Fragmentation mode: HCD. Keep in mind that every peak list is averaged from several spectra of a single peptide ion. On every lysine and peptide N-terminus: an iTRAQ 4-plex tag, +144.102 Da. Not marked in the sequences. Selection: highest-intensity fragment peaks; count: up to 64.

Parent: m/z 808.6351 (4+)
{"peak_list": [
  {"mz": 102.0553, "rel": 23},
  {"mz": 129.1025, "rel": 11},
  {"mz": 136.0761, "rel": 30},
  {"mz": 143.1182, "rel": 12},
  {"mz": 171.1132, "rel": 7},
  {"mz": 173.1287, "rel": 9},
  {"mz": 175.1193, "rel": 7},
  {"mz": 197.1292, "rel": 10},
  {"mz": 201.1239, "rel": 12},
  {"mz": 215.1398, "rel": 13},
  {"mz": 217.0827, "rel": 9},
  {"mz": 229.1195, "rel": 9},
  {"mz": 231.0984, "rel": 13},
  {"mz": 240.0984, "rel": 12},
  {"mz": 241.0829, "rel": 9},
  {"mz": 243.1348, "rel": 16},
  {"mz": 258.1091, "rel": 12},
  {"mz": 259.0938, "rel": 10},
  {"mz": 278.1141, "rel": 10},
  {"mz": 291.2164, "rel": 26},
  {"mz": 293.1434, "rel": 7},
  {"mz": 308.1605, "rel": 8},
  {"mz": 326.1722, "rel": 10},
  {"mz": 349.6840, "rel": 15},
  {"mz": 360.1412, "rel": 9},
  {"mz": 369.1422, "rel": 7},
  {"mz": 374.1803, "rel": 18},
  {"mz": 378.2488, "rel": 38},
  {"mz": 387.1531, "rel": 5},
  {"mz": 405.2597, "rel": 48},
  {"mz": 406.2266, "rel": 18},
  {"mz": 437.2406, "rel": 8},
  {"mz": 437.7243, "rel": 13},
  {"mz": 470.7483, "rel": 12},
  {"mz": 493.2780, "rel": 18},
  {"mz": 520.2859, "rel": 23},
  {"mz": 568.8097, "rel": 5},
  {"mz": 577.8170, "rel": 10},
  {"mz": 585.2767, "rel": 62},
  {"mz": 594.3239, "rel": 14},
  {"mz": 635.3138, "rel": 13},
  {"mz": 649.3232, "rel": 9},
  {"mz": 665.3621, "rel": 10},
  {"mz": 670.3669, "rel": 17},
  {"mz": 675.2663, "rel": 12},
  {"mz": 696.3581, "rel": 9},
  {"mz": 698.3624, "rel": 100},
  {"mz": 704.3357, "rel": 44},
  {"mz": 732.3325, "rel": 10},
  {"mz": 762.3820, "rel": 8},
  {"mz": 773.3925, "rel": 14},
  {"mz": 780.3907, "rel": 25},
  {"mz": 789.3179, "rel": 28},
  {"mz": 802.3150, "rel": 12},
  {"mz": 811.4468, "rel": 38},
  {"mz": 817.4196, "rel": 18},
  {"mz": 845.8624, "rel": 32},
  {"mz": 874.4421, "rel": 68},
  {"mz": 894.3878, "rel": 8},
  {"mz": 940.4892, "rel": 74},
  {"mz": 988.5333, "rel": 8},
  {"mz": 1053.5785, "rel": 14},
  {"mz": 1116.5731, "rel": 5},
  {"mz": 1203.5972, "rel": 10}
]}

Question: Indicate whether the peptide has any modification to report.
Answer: Yes, phosphorylation on S21.

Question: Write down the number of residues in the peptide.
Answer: Length: 25 residues.

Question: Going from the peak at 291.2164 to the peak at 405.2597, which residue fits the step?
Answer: The observed gap, 114.0433, agrees with the residue mass of asparagine (N), 114.0429.

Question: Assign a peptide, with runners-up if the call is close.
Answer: DNPNILEITEEQIYNSELGIS(+79.97)DDNK, very strong, 99%

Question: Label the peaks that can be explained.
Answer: {"291.2164": "y1+", "405.2597": "y2+", "520.2859": "y3+", "635.3138": "y4+", "802.3150": "y5+", "374.1803": "b2+", "585.2767": "b4+", "698.3624": "b5+", "811.4468": "b6+", "940.4892": "b7+", "1053.5785": "b8+", "704.3357": "y5-H3PO4+", "817.4196": "y6-H3PO4+", "874.4421": "y7-H3PO4+", "437.7243": "y7-H3PO4++", "1116.5731": "y9-H3PO4+", "1203.5972": "y10-H3PO4+", "670.3669": "a5+", "143.1182": "internal LG-CO", "171.1132": "internal LG", "197.1292": "internal IT-H2O", "215.1398": "internal IT", "217.0827": "internal SE", "231.0984": "internal TE", "240.0984": "internal EQ-H2O", "241.0829": "internal EE-H2O", "243.1348": "internal LE", "258.1091": "internal EQ", "259.0938": "internal EE", "278.1141": "internal YN", "360.1412": "internal TEE", "369.1422": "internal EEQ-H2O", "387.1531": "internal EEQ", "102.0553": "E immonium", "136.0761": "Y immonium"}

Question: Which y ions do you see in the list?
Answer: y1, y2, y3, y4 and y5.

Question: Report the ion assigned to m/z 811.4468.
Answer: The signal at m/z 811.4468 is annotated b6+: the first 6 residues (DNPNIL), charge 1+.

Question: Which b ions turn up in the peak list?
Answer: b2, b4, b5, b6, b7 and b8.